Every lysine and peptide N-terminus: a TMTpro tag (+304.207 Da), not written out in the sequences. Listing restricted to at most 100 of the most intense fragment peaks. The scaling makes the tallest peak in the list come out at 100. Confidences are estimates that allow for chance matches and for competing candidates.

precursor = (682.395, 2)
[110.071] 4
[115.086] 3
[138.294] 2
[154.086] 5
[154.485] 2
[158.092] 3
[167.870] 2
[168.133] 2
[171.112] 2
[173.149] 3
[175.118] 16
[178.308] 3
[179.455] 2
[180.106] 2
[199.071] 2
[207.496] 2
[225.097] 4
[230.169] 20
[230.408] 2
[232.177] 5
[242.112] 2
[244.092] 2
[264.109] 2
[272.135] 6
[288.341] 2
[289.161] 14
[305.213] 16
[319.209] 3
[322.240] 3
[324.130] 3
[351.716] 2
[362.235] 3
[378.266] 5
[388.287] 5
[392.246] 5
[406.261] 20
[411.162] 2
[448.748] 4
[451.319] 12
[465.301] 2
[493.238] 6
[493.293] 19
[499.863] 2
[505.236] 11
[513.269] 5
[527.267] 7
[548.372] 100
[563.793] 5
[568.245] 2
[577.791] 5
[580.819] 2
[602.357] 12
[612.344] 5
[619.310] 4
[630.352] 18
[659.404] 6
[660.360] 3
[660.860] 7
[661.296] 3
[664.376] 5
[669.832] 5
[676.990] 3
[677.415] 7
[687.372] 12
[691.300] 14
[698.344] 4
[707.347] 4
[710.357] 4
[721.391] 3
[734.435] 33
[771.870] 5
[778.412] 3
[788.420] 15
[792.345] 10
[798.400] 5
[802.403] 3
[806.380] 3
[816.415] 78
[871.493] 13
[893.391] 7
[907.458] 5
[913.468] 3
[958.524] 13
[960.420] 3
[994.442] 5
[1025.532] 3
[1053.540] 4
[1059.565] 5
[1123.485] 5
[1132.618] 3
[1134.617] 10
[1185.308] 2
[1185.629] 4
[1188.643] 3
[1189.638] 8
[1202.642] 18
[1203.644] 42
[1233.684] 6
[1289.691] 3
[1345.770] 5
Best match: TSHGEPK (99%)
Calculated mass: 1362.7753 Da
Explained intensity: 51%
Bond coverage: 6 of 6
Protein: LIM and calponin homology domains-containing protein 1 (Limch1, Q3UH68)
Location: 255-261
Precursor neutral mass: 1362.775 Da
Order not fixed by the main ion series: none
Ions assigned:
451.319 → y1
548.372 → y2
677.415 → y3
734.435 → y4
871.493 → y5
958.524 → y6
406.261 → b1
493.293 → b2
630.352 → b3
687.372 → b4
816.415 → b5
913.468 → b6
659.404 → y3-H2O
612.344 → b3-H2O
798.400 → b5-H2O
378.266 → a1
465.301 → a2
602.357 → a3
788.420 → a5
225.097 → int SH
324.130 → int HGE
411.162 → int SHGE
110.071 → immonium H
305.213 → intact tag

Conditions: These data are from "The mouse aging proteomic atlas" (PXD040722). The sample is from Mus musculus. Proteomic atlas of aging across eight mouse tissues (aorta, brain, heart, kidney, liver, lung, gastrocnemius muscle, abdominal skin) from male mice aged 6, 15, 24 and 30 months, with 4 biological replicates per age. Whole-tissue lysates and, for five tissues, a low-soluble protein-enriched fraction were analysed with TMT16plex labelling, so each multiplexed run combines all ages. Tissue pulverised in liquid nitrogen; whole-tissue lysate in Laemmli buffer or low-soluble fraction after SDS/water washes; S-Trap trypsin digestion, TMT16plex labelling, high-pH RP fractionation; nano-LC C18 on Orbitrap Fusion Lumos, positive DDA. Sample conditions: strain: C57BL/6J; genotype: wild type; mixed in run: ages 6, 15, 24 and 30 months. The digesting enzyme was trypsin. MS instrument: Orbitrap Fusion Lumos.